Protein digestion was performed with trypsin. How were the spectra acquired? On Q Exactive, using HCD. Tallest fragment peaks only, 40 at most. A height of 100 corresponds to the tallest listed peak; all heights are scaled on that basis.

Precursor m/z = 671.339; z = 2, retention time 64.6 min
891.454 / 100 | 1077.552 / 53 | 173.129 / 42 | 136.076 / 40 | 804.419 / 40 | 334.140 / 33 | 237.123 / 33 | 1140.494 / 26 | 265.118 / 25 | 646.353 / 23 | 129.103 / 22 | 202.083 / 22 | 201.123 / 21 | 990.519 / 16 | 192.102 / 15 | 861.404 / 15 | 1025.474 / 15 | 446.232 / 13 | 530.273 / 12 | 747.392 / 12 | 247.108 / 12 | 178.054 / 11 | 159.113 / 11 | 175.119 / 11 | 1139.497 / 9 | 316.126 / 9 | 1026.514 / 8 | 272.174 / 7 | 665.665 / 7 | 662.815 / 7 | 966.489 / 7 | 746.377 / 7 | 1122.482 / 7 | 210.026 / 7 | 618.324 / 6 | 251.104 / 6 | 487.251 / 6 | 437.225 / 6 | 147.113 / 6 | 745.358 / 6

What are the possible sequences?
* YTSVSGTSLSSPR (confidence 99%)

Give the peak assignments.
immonium Y = 136.076, internal SL-CO = 173.129, y1 = 175.119, internal SL = 201.123, a2 = 237.123, b2-H2O = 247.108, b2 = 265.118, y2 = 272.174, b3-H2O = 334.140, y9-H2O²⁺ = 437.225, y4 = 446.232, y10-NH3²⁺ = 487.251, y11-H2O²⁺ = 530.273, y6 = 646.353, parent-NH3²⁺ = 662.815, y7 = 747.392, y8 = 804.419, y9 = 891.454, y10 = 990.519, y11 = 1077.552

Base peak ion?
m/z 891.454 corresponds to y9, i.e. the last 9 residues (SGTSLSSPR), charge 1+.